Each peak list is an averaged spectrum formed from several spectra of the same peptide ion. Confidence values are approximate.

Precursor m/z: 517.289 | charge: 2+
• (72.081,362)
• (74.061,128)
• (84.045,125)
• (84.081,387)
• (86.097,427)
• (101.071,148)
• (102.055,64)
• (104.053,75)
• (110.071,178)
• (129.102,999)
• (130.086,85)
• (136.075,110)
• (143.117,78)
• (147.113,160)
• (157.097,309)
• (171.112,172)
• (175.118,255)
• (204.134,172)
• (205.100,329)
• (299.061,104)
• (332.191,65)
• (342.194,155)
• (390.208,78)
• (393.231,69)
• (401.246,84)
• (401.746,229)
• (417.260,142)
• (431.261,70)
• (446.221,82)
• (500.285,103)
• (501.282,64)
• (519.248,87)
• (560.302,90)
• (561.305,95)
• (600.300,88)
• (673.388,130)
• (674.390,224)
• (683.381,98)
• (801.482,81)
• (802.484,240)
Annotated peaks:
147.113: y1 +K
204.134: y2 +G
332.191: y3 +Q
431.261: y4 +V
560.302: y5 +E
673.388: y6 +I
801.482: y7 +K
401.246: y7++
129.102: y1-H2O
130.086: y1-NH3
74.061: a1
205.100: a2
72.081: immonium V
84.045: immonium E-H2O
84.081: immonium K-NH3
86.097: immonium L/I
101.071: immonium Q
102.055: immonium E
104.053: immonium M
Interpretation: TMKIEVQGK
Reliability: high, 99%
Mods: none | Molecular formula: C44H80N12O14S | Share of listed intensity explained: 57% | From protein: 3-isopropylmalate dehydratase large subunit (leuC, P0A6A6) | Location: 165-173 | Organism: Escherichia coli | Order not shown by the fragments: T1-M2

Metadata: The sample was obtained from Escherichia coli. Fragmented using HCD.